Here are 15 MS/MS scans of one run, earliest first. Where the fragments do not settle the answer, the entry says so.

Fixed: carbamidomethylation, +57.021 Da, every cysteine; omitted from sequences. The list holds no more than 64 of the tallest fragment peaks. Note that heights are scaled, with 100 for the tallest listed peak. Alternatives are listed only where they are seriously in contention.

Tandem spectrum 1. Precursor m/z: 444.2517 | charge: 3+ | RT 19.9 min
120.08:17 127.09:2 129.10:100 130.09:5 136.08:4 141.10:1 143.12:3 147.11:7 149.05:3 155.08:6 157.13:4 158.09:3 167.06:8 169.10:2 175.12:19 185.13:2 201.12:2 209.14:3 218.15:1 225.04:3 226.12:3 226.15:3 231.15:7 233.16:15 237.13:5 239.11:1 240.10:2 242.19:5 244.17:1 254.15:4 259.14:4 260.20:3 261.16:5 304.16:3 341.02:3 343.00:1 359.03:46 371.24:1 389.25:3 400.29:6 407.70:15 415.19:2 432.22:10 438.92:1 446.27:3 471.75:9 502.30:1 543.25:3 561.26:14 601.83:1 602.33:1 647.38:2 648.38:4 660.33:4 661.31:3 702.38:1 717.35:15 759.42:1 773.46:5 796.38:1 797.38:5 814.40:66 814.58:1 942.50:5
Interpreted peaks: 175.12 (y1 +R); 304.16 (y2 +E); 432.22 (y3 +Q); 561.26 (y4 +E); 660.33 (y5 +V); 717.35 (y6 +G); 814.40 (y7 +P); 407.70 (y7^2); 942.50 (y8 +K); 471.75 (y8^2); 601.83 (y10^2 +FI); 389.25 (b3 +KFI); 158.09 (y1-NH3); 415.19 (y3-NH3); 543.25 (y4-H2O); 796.38 (y7-H2O); 797.38 (y7-NH3); 259.14 (b2-NH3); 371.24 (b3-H2O); 127.09 (internal PG-CO); 155.08 (internal PG); 226.15 (internal KP); 233.16 (internal FI-CO); 242.19 (internal IK); 254.15 (internal PGV); 261.16 (internal FI); 120.08 (F immonium); 602.33 (y10^2 13C)
Proposed sequence: KFIKPGVEQER
Match probability: 0.99
Close rivals: nothing close
Protein's organism: Mus musculus; Observed mass: 1329.733 Da

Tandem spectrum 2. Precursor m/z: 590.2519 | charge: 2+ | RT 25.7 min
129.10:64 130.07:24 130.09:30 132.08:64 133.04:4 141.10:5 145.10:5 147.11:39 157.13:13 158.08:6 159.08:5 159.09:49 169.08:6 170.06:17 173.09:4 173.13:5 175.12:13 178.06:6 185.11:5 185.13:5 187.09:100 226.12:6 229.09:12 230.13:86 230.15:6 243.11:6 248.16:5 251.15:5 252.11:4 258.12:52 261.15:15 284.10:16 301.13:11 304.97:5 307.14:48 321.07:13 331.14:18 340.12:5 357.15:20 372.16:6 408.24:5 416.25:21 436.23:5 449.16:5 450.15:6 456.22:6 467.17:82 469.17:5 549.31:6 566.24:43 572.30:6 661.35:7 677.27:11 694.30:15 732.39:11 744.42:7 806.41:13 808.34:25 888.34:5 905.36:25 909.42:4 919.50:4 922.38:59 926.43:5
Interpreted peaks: 147.11 (y1 +K); 307.14 (y2 +C); 467.17 (y3 +C); 566.24 (y4 +V); 694.30 (y5 +Q); 808.34 (y6 +N); 922.38 (y7 +N); 258.12 (b2 +AW); 372.16 (b3 +N); 129.10 (y1-H2O); 130.09 (y1-NH3); 450.15 (y3-NH3); 677.27 (y5-NH3); 230.13 (a2); 229.09 (internal NN); 243.11 (internal NQ); 301.13 (internal WN); 321.07 (internal CC); 357.15 (internal NNQ); 456.22 (internal NNQV); 133.04 (C(cam) immonium); 159.09 (W immonium)
Proposed sequence: AWNNQVCCK
Match probability: 0.99
Close rivals: nothing close
Protein's organism: Mus musculus; Observed mass: 1178.489 Da
Further peaks fit a co-eluting peptide: IANHLQELNK, 2+, precursor 590.32. Ions: 185.13 (b2); 261.15 (y2); 436.23 (b4); 549.31 (b5); 744.42 (y6); 806.41 (b7)

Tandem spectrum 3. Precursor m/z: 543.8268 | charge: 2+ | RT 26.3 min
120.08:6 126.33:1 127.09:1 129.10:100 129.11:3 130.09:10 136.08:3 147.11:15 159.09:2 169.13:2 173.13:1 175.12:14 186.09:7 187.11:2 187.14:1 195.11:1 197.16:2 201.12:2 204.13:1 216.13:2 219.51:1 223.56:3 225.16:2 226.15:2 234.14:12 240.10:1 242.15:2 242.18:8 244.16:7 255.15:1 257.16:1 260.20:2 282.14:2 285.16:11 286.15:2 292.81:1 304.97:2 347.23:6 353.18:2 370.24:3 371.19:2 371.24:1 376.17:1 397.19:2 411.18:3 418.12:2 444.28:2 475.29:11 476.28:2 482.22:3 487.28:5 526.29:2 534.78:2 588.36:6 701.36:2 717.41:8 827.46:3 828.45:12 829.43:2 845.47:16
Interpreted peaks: 147.11 (y1 +K); 234.14 (y2 +S); 347.23 (y3 +L); 475.29 (y5 +GA); 588.36 (y6 +I); 717.41 (y7 +E); 845.47 (y8 +Q); 487.28 (y9^2 +K); 242.18 (b2 +LK); 370.24 (b3 +Q); 129.10 (y1-H2O); 130.09 (y1-NH3); 216.13 (y2-H2O); 827.46 (y8-H2O); 828.45 (y8-NH3); 225.16 (b2-NH3); 353.18 (internal QEI-H2O); 371.19 (internal QEI)
Proposed sequence: LKQEIGALSK
Match probability: 0.99
Close rivals: nothing close
Protein's organism: Mus musculus; Observed mass: 1085.639 Da

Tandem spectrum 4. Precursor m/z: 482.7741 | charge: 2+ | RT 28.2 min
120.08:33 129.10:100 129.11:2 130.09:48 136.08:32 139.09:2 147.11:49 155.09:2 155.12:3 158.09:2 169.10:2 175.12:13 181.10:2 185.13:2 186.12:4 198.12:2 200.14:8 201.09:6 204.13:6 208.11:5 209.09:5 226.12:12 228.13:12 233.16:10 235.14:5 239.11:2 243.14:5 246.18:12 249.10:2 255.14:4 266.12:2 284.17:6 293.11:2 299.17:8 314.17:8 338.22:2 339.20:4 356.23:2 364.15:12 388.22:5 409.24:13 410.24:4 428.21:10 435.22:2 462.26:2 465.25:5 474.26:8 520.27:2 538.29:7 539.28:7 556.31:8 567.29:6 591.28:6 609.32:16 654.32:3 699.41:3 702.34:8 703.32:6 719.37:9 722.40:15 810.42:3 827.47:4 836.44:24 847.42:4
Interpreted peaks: 147.11 (y1 +K); 246.18 (y2 +V); 409.24 (y3 +Y); 538.29 (y4 +E); 609.32 (y5 +A); 722.40 (y6 +L); 836.44 (y7 +N); 243.14 (b2 +KN); 356.23 (b3 +L); 556.31 (b5 +AE); 719.37 (b6 +Y); 129.10 (y1-H2O); 130.09 (y1-NH3); 520.27 (y4-H2O); 226.12 (b2-NH3); 338.22 (b3-H2O); 339.20 (b3-NH3); 410.24 (b4-NH3); 539.28 (b5-NH3); 702.34 (b6-NH3); 474.26 (precursor-NH3^2); 185.13 (internal LA); 200.14 (internal NL-CO); 201.09 (internal AE); 228.13 (internal NL); 293.11 (internal EY); 299.17 (internal NLA); 314.17 (internal LAE); 364.15 (internal AEY); 428.21 (internal NLAE); 136.08 (Y immonium)
Proposed sequence: KNLAEYVK
Match probability: 0.99
Close rivals: nothing close
Protein's organism: Mus musculus; Observed mass: 963.534 Da

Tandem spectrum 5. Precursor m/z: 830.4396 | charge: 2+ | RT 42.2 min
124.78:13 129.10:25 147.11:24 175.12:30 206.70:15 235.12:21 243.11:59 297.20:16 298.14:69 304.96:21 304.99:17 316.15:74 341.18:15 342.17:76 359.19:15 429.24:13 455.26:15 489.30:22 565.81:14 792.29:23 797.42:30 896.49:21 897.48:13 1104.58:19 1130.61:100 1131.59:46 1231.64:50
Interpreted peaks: 175.12 (y1 +R); 797.42 (y7); 896.49 (y8 +V); 1130.61 (y10 +PH); 565.81 (y10^2); 1231.64 (y11 +T); 316.15 (b3 +DSL); 429.24 (b4 +I); 298.14 (b3-H2O); 235.12 (internal PH)
Proposed sequence: DSLITPHVSHLSTPR
Match probability: 0.90
Close rivals: nothing close
Protein's organism: Mus musculus; Observed mass: 1658.865 Da

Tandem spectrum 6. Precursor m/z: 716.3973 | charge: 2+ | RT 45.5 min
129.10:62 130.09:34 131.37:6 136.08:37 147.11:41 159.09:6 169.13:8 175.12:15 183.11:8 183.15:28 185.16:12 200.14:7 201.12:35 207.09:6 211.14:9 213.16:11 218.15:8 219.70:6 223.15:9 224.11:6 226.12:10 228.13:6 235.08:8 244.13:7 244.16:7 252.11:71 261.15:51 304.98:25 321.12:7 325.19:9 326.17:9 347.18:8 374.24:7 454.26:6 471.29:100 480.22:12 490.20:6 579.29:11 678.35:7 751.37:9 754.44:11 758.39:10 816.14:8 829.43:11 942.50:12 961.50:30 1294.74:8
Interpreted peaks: 147.11 (y1 +K); 261.15 (y2 +N); 374.24 (y3 +I); 471.29 (y4 +P); 754.44 (y7 +SPV); 1294.74 (y12); 252.11 (b2 +HN); 480.22 (b4 +LD); 579.29 (b5 +V); 678.35 (b6 +V); 961.50 (b9 +SPV); 129.10 (y1-H2O); 130.09 (y1-NH3); 244.13 (y2-NH3); 454.26 (y4-NH3); 235.08 (b2-NH3); 347.18 (b3-H2O); 224.11 (a2); 183.15 (internal PI-CO); 200.14 (internal NL-CO); 211.14 (internal PI); 228.13 (internal NL); 325.19 (internal PIN)
Proposed sequence: HNLDVVSPVPINK
Match probability: 0.99
Close rivals: nothing close
Protein's organism: Mus musculus; Observed mass: 1430.780 Da

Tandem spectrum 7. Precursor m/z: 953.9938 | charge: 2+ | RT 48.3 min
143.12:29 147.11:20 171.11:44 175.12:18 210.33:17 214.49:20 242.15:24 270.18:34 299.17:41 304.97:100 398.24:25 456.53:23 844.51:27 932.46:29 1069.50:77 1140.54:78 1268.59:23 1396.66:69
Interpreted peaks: 175.12 (y1 +R); 932.46 (y8); 1069.50 (y9 +H); 1140.54 (y10 +A); 1268.59 (y11 +Q); 1396.66 (y12 +Q); 171.11 (b2 +AV); 270.18 (b3 +V); 398.24 (b5 +AG); 143.12 (a2); 242.15 (internal IQ); 299.17 (internal GIQ)
Proposed sequence: AVVAGIQQAHAEQLANMR
Match probability: 0.99
Close rivals: nothing close
Observed mass: 1905.973 Da

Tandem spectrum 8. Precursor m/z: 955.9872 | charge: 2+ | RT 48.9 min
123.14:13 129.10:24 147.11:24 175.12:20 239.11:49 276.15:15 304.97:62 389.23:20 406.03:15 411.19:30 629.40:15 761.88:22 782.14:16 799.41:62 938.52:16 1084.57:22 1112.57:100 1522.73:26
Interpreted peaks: 147.11 (y1 +K); 276.15 (y2 +E); 389.23 (y3 +L); 799.41 (y7); 239.11 (b2 +HT); 1112.57 (b9); 1522.73 (b13); 129.10 (y1-H2O); 1084.57 (a9); 411.19 (internal PPTD)
Proposed sequence: HTQIRPTMFPPTDLEK
Match probability: 0.90
Close rivals: nothing close
Protein's organism: Mus musculus; Observed mass: 1909.960 Da

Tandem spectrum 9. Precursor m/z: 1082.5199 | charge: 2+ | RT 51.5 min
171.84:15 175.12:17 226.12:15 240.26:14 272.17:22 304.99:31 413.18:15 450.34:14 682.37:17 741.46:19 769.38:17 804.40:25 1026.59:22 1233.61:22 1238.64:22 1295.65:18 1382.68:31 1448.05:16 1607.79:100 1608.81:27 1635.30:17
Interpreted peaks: 175.12 (y1 +R); 272.17 (y2 +P); 682.37 (y6); 769.38 (y7 +S); 1238.64 (y12); 1295.65 (y13 +G); 1382.68 (y14 +S); 1607.79 (y16 +PQ); 804.40 (y16^2); 226.12 (internal PQ); 413.18 (internal PWE)
Proposed sequence: SGPWEPQSGPATLSSPANQPR
Match probability: 0.90
Close rivals: nothing close
Protein's organism: Mus musculus; Observed mass: 2163.025 Da

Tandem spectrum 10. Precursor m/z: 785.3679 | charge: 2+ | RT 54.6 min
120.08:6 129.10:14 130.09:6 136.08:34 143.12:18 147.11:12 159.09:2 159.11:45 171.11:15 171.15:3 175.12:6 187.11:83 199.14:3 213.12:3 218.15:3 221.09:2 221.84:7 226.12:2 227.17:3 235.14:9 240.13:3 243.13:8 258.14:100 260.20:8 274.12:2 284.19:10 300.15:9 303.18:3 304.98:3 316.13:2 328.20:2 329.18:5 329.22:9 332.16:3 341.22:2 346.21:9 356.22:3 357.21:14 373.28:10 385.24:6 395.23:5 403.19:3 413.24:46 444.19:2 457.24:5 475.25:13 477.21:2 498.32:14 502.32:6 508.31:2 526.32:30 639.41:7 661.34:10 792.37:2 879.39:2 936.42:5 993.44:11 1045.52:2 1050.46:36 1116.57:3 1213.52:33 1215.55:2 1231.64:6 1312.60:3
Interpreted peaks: 147.11 (y1 +K); 218.15 (y2 +A); 346.21 (y3 +Q); 475.25 (y4 +E); 661.34 (y5 +W); 792.37 (y6 +M); 879.39 (y7 +S); 936.42 (y8 +G); 993.44 (y9 +G); 1050.46 (y10 +G); 1213.52 (y11 +Y); 1312.60 (y12 +V); 187.11 (b2 +SV); 258.14 (b3 +A); 357.21 (b4 +V); 129.10 (y1-H2O); 130.09 (y1-NH3); 328.20 (y3-H2O); 329.18 (y3-NH3); 457.24 (y4-H2O); 240.13 (b3-H2O); 159.11 (a2); 329.22 (a4); 143.12 (internal VA-CO); 171.11 (internal VA); 221.09 (internal YG); 316.13 (internal WE); 444.19 (internal WEQ); 136.08 (Y immonium); 159.09 (W immonium)
Proposed sequence: SVAVYGGGSMWEQAK
Match probability: 0.99
Close rivals: nothing close
Protein's organism: Mus musculus; Observed mass: 1568.721 Da

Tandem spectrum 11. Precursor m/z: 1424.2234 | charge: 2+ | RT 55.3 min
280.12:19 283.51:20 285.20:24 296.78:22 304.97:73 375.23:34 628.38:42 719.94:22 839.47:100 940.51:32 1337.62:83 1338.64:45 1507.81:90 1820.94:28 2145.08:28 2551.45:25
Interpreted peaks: 375.23 (y3 +SLR); 628.38 (y6 +PGV); 839.47 (y8 +PN); 940.51 (y9 +T); 1507.81 (y14); 1820.94 (y17 +ANQ); 2145.08 (y20 +PVQ)
Proposed sequence: TGTVTQDPVQANQPLTQQTPNPGVSLR
Match probability: 0.60
Close rivals: nothing close
Observed mass: 2846.432 Da

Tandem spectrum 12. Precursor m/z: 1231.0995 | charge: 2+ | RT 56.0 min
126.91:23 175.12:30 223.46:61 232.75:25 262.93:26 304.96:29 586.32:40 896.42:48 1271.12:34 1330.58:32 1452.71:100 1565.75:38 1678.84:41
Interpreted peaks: 175.12 (y1 +R); 1452.71 (y12); 1678.84 (y14 +LI); 896.42 (b8)
Proposed sequence: FGPDTQHLILNENCPSVHNLR
Match probability: 0.60
Close rivals: nothing close
Observed mass: 2460.184 Da

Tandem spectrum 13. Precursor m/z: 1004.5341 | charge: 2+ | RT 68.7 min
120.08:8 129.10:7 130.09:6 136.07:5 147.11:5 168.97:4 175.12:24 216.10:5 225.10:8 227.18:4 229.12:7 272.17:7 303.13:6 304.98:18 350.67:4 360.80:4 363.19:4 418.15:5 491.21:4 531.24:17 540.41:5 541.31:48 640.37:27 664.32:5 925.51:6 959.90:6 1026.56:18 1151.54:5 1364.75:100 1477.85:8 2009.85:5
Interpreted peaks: 175.12 (y1 +R); 272.17 (y2 +P); 541.31 (y5 +PAT); 925.51 (y9); 1026.56 (y10 +T); 1364.75 (y13 +PLQ); 229.12 (b2 +LD); 531.24 (b5 +SSQ); 216.10 (internal SQ); 418.15 (internal DSSQ)
Proposed sequence: LDSSQLPLQTGLDVPATPR
Match probability: 0.99
Close rivals: nothing close
Protein's organism: Mus musculus; Observed mass: 2007.054 Da

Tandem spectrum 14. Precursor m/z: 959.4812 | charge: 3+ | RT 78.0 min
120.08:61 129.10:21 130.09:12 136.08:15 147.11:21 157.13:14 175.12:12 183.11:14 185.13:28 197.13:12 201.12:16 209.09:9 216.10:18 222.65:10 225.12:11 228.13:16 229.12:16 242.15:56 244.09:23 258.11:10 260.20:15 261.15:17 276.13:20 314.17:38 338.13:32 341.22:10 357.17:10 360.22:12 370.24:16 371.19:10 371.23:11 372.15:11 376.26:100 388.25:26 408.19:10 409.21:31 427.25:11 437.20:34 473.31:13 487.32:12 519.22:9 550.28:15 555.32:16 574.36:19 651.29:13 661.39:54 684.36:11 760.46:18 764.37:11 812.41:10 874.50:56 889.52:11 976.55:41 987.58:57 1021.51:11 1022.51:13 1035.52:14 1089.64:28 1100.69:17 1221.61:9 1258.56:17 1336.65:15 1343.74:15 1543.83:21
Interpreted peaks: 147.11 (y1 +K); 260.20 (y2 +L); 388.25 (y3 +Q); 487.32 (y4 +V); 574.36 (y5 +S); 661.39 (y6 +S); 760.46 (y7 +V); 874.50 (y8 +N); 987.58 (y9 +L); 1343.74 (y12 +DQL); 185.13 (b2 +LA); 314.17 (b3 +E); 427.25 (b4 +L); 555.32 (b5 +Q); 684.36 (b6 +E); 812.41 (b7 +Q); 1258.56 (b12); 129.10 (y1-H2O); 130.09 (y1-NH3); 370.24 (y3-H2O); 371.23 (y3-NH3); 157.13 (a2); 276.13 (internal GAF); 341.22 (internal LLN); 357.17 (internal DQL); 371.19 (internal ELQ); 372.15 (internal QDQ); 519.22 (internal FQDQ); 120.08 (F immonium)
Proposed sequence: LAELQEQTGCGAFQDQLLNVSSVQLK
Match probability: 0.99
Close rivals: nothing close
Protein's organism: Mus musculus; Observed mass: 2875.422 Da

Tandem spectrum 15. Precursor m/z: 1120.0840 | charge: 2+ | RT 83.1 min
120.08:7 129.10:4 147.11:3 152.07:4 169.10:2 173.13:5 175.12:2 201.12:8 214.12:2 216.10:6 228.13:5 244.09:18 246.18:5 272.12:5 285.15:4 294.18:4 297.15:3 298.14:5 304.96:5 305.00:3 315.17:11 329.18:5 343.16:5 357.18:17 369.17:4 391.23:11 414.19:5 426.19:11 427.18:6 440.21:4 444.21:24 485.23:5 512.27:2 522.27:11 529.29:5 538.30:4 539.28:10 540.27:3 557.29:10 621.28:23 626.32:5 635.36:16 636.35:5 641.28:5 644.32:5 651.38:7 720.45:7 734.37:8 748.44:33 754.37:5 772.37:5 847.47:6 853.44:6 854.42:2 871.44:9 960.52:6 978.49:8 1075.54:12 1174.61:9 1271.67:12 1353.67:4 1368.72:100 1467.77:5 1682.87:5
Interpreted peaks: 147.11 (y1 +K); 1368.72 (y12); 1682.87 (y15 +QVS); 244.09 (b2 +NE); 357.18 (b3 +L); 557.29 (b5 +TV); 129.10 (y1-H2O); 440.21 (b4-H2O); 539.28 (b5-H2O); 853.44 (b8-H2O); 854.42 (b8-NH3); 216.10 (a2); 329.18 (a3); 529.29 (a5); 297.15 (internal QVS-H2O); 315.17 (internal QVS)
Proposed sequence: NELTVQVSSLHAALEQERSK
Match probability: 0.45
Close rivals: NELTVQSVSLHAALEQERSK [0.40]
Two adjacent residues could be the other way round.
Observed mass: 2238.153 Da

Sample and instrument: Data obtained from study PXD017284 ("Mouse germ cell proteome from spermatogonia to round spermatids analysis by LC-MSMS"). The sample was prepared from Mus musculus. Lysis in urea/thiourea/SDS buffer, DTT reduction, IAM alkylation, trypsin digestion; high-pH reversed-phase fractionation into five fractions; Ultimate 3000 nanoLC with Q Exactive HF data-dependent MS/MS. Conditions of this sample: material: male germ cells; fraction: fraction 3. Digestion: trypsin. The peptide ions were fragmented by HCD; the mass spectrometer was Q Exactive HF.